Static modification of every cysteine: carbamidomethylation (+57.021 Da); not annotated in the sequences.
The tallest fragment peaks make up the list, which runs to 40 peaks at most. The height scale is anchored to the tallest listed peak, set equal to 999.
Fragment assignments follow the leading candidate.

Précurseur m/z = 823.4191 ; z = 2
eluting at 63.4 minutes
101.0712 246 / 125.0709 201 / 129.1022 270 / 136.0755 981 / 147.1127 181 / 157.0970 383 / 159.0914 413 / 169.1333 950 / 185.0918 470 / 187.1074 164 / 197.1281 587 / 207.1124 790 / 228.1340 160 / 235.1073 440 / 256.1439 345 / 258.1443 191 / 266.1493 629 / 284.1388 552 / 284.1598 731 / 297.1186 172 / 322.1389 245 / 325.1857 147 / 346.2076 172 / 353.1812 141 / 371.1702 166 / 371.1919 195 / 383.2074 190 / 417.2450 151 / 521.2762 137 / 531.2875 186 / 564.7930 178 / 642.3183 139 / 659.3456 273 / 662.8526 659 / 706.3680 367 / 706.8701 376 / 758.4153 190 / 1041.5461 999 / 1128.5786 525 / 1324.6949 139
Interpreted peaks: y1 = 147.11, y3 = 346.21, y4 = 417.25, y5 = 531.29, y6 = 659.35, y7 = 758.42, y9 = 1041.55, y9²⁺ = 521.28, y10 = 1128.58, y10²⁺ = 564.79, y12 = 1324.69, y12²⁺ = 662.85, y13²⁺ = 706.37, b2 = 235.11, b3 = 322.14, y1-H2O = 129.10, y2-NH3 = 258.14, y6-NH3 = 642.32, a2 = 207.11, internal SP-CO = 157.10, internal PV-CO = 169.13, internal SP = 185.09, internal VS = 187.11, internal PV = 197.13, internal VQ = 228.13, internal PW-CO = 256.14, internal SPV-H2O = 266.15, internal PW = 284.14, internal SPV = 284.16, internal SPW = 371.17, internal SPVS = 371.19, internal PWV = 383.21, Q immonium = 101.07, Y immonium = 136.08, W immonium = 159.09, y13²⁺ isotope = 706.87
Leading candidate: AYSPVSPWVQNAAQK [0.99]
Formula: C75H112N20O22; Precursor mass error: -1.4 ppm; Backbone bonds with an ion: 10 of 14; Source protein: Bm5950, isoform a (Bm5950, A0A0J9XPZ5); Location: 756-770; Observed mass: 1644.824 Da

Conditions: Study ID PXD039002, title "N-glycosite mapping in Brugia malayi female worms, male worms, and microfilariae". The biological material was derived from Brugia malayi. Experimental condition: material: microfilariae; time: microfilariae; treatment: PNGase F deglycosylation in 18O water; extract: total tryptic peptides (no enrichment). Digestion: trypsin. The spectra come from Q Exactive, and fragmentation was by HCD.